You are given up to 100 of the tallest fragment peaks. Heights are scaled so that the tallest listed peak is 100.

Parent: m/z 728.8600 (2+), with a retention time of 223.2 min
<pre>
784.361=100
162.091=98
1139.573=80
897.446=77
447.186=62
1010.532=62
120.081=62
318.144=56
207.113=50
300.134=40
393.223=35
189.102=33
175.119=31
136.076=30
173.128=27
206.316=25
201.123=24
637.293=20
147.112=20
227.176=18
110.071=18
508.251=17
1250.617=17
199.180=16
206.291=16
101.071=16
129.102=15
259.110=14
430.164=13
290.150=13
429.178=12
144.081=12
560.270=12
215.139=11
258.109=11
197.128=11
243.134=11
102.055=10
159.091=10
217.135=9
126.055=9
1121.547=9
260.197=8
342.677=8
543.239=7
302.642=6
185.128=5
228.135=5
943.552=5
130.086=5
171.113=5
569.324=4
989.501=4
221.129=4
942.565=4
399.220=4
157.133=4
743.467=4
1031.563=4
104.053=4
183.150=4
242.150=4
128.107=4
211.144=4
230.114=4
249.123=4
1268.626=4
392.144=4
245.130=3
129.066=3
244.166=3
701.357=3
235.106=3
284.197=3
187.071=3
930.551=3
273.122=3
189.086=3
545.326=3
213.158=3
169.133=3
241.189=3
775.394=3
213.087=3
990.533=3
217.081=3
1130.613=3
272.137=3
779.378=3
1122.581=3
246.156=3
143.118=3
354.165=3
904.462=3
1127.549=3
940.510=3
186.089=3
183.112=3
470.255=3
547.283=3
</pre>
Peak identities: y1 +R 175.12, y2 +A 246.16, y3 +F 393.22, y4 +D 508.25, y5 +E 637.29, y6 +F 784.36, y7 +I 897.45, y8 +L 1010.53, y9 +E 1139.57, b2 +(+42.01)-FQ 318.14, b3 +E 447.19, b4 +L 560.27, b2-H2O 300.13, b3-H2O 429.18, b3-NH3 430.16, b4-NH3 543.24, a1 162.09, a2 290.15, internal LI-CO 199.18, internal EL-CO 215.14, internal LI 227.18, internal QE-CO 230.11, internal EL 243.13, internal QE 258.11, internal FED 392.14, immonium Q 101.07, immonium E 102.06, immonium F 120.08
Sequence: (+42.01)-FQELIFEDFAR (99%)
PTMs: acetylation on the N-terminus
Chemical formula: C69H97N15O20
Share of listed intensity explained: 62%
Protein: Protein Niban 2 (NIBAN2, Q96TA1)
Protein's organism: Homo sapiens
Observed mass: 1455.705 Da

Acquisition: Source species: Homo sapiens. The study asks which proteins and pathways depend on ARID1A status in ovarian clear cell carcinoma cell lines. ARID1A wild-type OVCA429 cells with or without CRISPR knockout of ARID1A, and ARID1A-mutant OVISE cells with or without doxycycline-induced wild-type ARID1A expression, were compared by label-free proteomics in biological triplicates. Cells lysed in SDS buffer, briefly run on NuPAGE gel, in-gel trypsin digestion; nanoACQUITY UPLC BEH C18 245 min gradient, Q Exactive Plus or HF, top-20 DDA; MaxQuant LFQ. Sample details: strain: OVISE; material: cultured cells; genotype: ARID1A mutant with tet-inducible wild-type ARID1A; treatment: vehicle (DMSO); time: 96 h; medium: RPMI 1640 with 10% fetal calf serum. Digestion protease: trypsin. The data were collected using HCD fragmentation.